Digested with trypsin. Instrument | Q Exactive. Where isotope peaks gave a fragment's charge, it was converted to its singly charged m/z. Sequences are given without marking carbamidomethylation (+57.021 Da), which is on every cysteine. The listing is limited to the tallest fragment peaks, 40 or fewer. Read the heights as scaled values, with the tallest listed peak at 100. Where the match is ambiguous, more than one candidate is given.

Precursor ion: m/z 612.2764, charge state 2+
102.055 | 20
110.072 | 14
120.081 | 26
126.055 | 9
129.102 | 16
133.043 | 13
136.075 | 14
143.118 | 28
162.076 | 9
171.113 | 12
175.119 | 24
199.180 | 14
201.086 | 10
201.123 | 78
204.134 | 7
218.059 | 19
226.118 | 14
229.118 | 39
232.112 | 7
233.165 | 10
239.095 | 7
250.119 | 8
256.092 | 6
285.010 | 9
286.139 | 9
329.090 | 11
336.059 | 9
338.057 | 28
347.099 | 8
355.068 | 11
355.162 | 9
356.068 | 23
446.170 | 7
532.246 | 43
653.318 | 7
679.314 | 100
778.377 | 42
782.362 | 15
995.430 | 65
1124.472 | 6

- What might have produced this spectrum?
  VEGCVFGNGER [near certain, 99%]

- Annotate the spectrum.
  {"y6": 679.31, "a2": 201.12, "y9": 995.43, "y5": 532.25, "y7": 778.38, "b2": 229.12, "imm F": 120.08, "y1": 175.12, "imm E": 102.06, "internal-GC": 218.06, "imm C(cam)": 133.04, "internal-EGC-H2O": 329.09, "b3": 286.14, "internal-EGC": 347.10, "b4": 446.17, "y10": 1124.47}